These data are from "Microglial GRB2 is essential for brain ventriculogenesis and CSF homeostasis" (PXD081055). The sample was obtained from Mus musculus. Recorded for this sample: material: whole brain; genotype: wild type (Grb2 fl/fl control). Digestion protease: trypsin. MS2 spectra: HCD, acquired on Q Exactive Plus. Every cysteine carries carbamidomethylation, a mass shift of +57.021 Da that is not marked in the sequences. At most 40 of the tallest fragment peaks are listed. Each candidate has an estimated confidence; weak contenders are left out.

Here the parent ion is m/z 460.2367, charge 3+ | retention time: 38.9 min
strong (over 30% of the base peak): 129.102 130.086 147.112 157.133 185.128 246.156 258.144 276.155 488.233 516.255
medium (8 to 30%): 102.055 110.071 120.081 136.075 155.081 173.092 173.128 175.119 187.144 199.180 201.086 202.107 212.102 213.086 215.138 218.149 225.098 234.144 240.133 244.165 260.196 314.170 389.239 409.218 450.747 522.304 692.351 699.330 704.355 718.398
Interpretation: HSAILASPNPDEK (near certain, 99%)
PTMs: none
Molecular formula: C59H95N17O21
Mass error: -0.4 ppm
Intensity explained: 46%
Cleavages seen: 7 of 12
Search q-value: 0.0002
Neutral mass: 1377.688 Da
Residues the ladder does not order: H1-S2, A3-I4, A6-S7, P8-N9, P10-D11
Ion assignments: 102.055 immonium E, 110.071 immonium H, 129.102 y1-H2O, 130.086 y1-NH3, 147.112 y1, 225.098 b2, 258.144 y2-H2O, 276.155 y2, 409.218 b4, 488.233 y4, 522.304 b5, 699.330 y6